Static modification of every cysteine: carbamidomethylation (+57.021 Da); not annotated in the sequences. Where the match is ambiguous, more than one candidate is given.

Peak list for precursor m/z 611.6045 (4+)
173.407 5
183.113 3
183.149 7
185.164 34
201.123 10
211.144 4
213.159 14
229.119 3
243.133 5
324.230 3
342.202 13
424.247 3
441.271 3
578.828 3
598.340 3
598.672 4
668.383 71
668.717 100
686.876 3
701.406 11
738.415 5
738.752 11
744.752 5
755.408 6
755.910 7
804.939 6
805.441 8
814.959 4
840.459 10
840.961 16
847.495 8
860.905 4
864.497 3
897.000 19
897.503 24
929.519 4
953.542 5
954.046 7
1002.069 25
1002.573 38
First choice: VIEVPILAVHSLTSHPYVIVEK
Est. probability: 90%
Precursor error: +0.1 ppm | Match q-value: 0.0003 | Protein: Macrolide export protein MacA (macA, A0A0D8FQC7) | Measured neutral mass: 2442.389 Da | Peptide ends: one end was not made by the enzyme | Stretches of unproven order: V1-I2, S11-H15, P16-K22
Peak assignments:
ion	m/z
SL-H2O internal	183.113
PI-CO internal	183.149
a_2	185.164
SL internal	201.123
PI internal	211.144
b_2	213.159
EV internal	229.119
IE internal	243.133
PIL internal	324.230
b_3	342.202
y_7++	424.247
b_4	441.271
y_16+++	598.340
y_16+++ isotope	598.672
y_18+++	668.383
y_18+++ isotope	668.717
y_12++	686.876
y_19+++	701.406
y_13++	755.408
y_13++ isotope	755.910
y_14++	804.939
y_14++ isotope	805.441
y_15++	840.459
y_15++ isotope	840.961
y_7	847.495
y_16++	897.000
y_16++ isotope	897.503
y_17++	953.542
y_17++ isotope	954.046
y_18++	1002.069
y_18++ isotope	1002.573

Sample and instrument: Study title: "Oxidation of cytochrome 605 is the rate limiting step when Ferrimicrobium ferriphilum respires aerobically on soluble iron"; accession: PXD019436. Sample organism: Ferrimicrobium acidiphilum DSM 19497. Experimental condition: strain: DSM 19497; material: cells. The peptides come from proteins digested with trypsin. Instrument: Orbitrap Fusion, HCD.